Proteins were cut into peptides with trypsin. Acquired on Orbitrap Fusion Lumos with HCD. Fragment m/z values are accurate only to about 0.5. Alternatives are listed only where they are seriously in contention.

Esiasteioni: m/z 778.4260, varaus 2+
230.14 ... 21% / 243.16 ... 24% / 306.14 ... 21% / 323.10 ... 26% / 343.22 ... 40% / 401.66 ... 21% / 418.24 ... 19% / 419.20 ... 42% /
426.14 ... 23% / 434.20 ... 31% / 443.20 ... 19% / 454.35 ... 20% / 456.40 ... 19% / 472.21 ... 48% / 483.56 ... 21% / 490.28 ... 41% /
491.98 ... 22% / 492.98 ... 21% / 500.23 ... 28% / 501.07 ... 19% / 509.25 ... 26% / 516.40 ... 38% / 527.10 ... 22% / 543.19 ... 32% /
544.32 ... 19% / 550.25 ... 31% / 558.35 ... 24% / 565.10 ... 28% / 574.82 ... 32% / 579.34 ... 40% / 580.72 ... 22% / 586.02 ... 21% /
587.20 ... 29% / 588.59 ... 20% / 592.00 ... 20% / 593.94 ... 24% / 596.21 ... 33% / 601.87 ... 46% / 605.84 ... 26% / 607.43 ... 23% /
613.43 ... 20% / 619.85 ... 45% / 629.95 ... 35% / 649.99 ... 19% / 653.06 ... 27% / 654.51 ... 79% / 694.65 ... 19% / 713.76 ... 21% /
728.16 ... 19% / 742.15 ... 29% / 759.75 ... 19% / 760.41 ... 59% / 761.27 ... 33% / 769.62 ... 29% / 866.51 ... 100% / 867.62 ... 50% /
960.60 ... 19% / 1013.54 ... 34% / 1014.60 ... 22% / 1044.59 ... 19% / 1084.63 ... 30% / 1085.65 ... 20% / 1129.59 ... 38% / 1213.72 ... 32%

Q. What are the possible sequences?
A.
1. [Carbamyl]-SVLEAFPDGPVIIR: 0.85

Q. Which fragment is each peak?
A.
  500.23 y4
  654.51 y6
  866.51 y8
  1013.54 y9
  1084.63 y10
  1213.72 y11
  607.43 y11^2+
  230.14 b2
  343.22 b3
  472.21 b4
  543.19 b5
  579.34 y5-H2O
  769.62 precursor-H2O^2+
  867.62 y8 isotope
  1014.60 y9 isotope
  1085.65 y10 isotope

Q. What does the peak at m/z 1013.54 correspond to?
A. The m/z 1013.54 peak is y9, meaning the last 9 residues (FPDGPVIIR), charge 1+.

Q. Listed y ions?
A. y4, y6, y8, y9, y10 and y11.

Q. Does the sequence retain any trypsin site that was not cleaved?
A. No missed sites.

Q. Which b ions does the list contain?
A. b2, b3, b4 and b5.